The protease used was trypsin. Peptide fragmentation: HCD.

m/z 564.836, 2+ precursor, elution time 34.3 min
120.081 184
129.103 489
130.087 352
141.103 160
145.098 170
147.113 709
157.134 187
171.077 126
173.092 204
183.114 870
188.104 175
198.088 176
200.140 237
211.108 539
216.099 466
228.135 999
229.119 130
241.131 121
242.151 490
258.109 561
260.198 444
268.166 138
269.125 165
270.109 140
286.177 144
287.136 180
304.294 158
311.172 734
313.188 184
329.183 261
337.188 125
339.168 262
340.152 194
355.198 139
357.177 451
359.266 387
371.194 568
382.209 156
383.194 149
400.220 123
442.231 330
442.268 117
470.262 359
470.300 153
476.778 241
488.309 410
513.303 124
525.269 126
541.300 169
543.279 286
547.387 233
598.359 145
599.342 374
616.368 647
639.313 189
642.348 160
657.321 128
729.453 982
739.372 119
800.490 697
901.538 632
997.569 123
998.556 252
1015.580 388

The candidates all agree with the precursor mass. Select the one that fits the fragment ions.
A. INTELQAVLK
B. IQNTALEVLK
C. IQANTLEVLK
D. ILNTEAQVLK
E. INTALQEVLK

Answer: E
Matched ions (b and y): 8 for A, 6 for B, 7 for C, 6 for D and 13 for E.

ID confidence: 99%
Peaks accounted for:
y1-H2O: 129.10
y1-NH3: 130.09
int. TA-CO: 145.10
y1: 147.11
int. TA: 173.09
int. NT-CO: 188.10
int. NT-H2O: 198.09
a2: 200.14
b2-NH3: 211.11
int. NT: 216.10
b2: 228.14
int. EV: 229.12
int. LQ: 242.15
int. QE: 258.11
y2: 260.20
int. TAL-H2O: 268.17
int. NTA-H2O: 269.13
int. TAL: 286.18
int. NTA: 287.14
b3-H2O: 311.17
int. ALQ: 313.19
b3: 329.18
int. QEV-H2O: 339.17
int. QEV: 357.18
y3: 359.27
int. LQE: 371.19
b4-H2O: 382.21
b4-NH3: 383.19
b4: 400.22
int. ALQE: 442.23
y8-H2O++: 442.27
int. LQEV: 470.26
y4-H2O: 470.30
y4: 488.31
b5: 513.30
y5-H2O: 598.36
y5-NH3: 599.34
y5: 616.37
y6: 729.45
y7: 800.49
y8: 901.54
y9-H2O: 997.57
y9-NH3: 998.56
y9: 1015.58